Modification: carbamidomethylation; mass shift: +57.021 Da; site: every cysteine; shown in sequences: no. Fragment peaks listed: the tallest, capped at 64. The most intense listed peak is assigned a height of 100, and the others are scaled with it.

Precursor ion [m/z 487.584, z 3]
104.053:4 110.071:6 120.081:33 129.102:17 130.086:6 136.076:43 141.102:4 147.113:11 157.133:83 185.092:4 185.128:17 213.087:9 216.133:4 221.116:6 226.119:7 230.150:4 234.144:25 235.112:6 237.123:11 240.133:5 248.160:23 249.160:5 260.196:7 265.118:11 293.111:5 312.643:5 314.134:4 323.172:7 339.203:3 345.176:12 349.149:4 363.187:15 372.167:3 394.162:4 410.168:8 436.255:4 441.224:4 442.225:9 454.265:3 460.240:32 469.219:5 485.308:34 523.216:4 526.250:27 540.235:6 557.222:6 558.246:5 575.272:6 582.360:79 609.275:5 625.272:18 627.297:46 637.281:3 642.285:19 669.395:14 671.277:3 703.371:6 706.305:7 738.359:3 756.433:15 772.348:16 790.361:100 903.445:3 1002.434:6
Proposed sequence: EKENGFSSPPQIK
Chance of being right: 0.99
Mods: none | Elemental formula: C64H101N17O22 | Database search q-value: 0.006 | Neutral mass: 1459.730 Da
Peak assignments: imm F (120.081) | y1-H2O (129.102) | y1-NH3 (130.086) | y1 (147.113) | b3-H2O^2+ (185.092) | a2 (230.150) | b2-H2O (240.133) | y2 (260.196) | int PPQ (323.172) | int PQI (339.203) | int PPQI (436.255) | y4 (485.308) | b5-H2O (540.235) | b5 (558.246) | y5 (582.360) | y6 (669.395) | y7 (756.433)

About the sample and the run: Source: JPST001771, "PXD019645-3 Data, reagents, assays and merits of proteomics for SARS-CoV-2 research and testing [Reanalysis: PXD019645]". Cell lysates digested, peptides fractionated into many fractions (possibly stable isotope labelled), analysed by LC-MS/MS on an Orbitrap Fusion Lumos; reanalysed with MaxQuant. Sample conditions: material: cells. Cleaved with trypsin. The experiment used Orbitrap Fusion Lumos as its mass spectrometer.